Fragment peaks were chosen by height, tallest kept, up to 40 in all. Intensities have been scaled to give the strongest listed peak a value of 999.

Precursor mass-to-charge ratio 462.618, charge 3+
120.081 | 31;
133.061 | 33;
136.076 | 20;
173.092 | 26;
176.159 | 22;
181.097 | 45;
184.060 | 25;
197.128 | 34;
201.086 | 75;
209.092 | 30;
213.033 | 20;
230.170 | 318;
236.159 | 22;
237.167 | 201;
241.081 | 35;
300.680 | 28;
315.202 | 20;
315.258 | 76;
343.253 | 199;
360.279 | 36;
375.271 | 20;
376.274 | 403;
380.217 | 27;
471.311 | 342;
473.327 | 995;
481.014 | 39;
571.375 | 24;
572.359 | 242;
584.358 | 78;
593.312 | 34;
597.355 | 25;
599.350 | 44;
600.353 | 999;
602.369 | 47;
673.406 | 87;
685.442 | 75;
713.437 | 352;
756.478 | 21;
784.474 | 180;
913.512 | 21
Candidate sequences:
1) [TMT6plex]-IQEIAEPK[TMT6plex] (confidence 99%)
Molecular formula: C57[13C]8H110N12[15N]2O18; Calculated monoisotopic mass: 1384.8332 Da; Intensity explained: 89%; Cleavages seen: 7 of 7; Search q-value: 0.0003; Protein's organism: Homo sapiens
What each peak is:
120.081 | 31 <unknown>;
133.061 | 33 <unknown>;
136.076 | 20 <unknown>;
173.092 | 26 <internal AE-CO>;
176.159 | 22 <unknown>;
181.097 | 45 <unknown>;
184.060 | 25 <unknown>;
197.128 | 34 <unknown>;
201.086 | 75 <internal AE>;
209.092 | 30 <unknown>;
213.033 | 20 <unknown>;
230.170 | 318 <whole tag>;
236.159 | 22 <unknown>;
237.167 | 201 <y2 2+>;
241.081 | 35 <unknown>;
300.680 | 28 <unknown>;
315.202 | 20 <unknown>;
315.258 | 76 <a1>;
343.253 | 199 <b1>;
360.279 | 36 <unknown>;
375.271 | 20 <unknown>;
376.274 | 403 <y1>;
380.217 | 27 <unknown>;
471.311 | 342 <b2>;
473.327 | 995 <y2>;
481.014 | 39 <unknown>;
571.375 | 24 <unknown>;
572.359 | 242 <a3>;
584.358 | 78 <y3-H2O>;
593.312 | 34 <unknown>;
597.355 | 25 <unknown>;
599.350 | 44 <unknown>;
600.353 | 999 <b3>;
602.369 | 47 <y3>;
673.406 | 87 <y4>;
685.442 | 75 <a4>;
713.437 | 352 <b4>;
756.478 | 21 <a5>;
784.474 | 180 <b5>;
913.512 | 21 <b6>

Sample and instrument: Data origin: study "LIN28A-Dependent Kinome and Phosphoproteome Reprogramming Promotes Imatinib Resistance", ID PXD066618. The material is from Homo sapiens. SP3 cleanup, LysC/trypsin digestion, TMT-11plex labelling with pervanadate-treated pTyr booster channel; SH2-superbinder pTyr enrichment then Ti4+-IMAC pSer/pThr enrichment; high-pH reversed-phase fractionation; nanoLC C18 on a Q Exactive Plus in DDA mode. The sample: material: cells; medium: IMDM with GlutaMAX and 10% fetal bovine serum; extract: pSer/pThr phosphopeptides (Ti4+-IMAC). Proteins were proteolysed with trypsin. Acquisition details: instrument Q Exactive Plus, fragmentation HCD.